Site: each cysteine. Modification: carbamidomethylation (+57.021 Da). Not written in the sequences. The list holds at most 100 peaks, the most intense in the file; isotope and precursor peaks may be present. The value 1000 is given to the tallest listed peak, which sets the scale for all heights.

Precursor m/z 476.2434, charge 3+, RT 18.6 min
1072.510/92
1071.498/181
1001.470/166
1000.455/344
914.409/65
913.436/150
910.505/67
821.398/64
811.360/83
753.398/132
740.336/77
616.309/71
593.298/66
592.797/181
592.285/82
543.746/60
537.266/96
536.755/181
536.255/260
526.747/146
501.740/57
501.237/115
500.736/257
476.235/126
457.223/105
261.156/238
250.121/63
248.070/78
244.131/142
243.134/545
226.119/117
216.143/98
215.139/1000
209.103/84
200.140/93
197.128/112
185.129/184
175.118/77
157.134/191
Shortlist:
* LEIASCQNHLNK - 99%
Mods: only the fixed ones
Precursor error: +3.4 ppm
Share of listed intensity explained: 74%
Bonds covered: 6 of 11
Measured neutral mass: 1425.708 Da
Annotation: 157.134 internal IA-CO; 185.129 internal IA; 215.139 a2; 216.143 a2 M+1; 243.134 b2; 244.131 y2-NH3; 248.070 internal SC; 261.156 y2; 457.223 y7++; 500.736 y8++; 501.237 y8++ M+1; 501.740 y8++ M+2; 536.255 y9++; 536.755 y9++ M+1; 592.797 y10++; 593.298 y10++ M+1; 753.398 y6; 913.436 y7; 1000.455 y8; 1071.498 y9; 1072.510 y9 M+1

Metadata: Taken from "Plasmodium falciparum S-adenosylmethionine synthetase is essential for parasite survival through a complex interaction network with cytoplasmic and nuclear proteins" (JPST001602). Conditions of this sample: organism: Plasmodium falciparum; strain: NF54; extract: streptavidin pull-down of biotinylated proteins; method: nanoLC-MS/MS Orbitrap Exploris 480 DDA positive mode. Peptides were generated by digestion with trypsin. Ion dissociation was performed by HCD.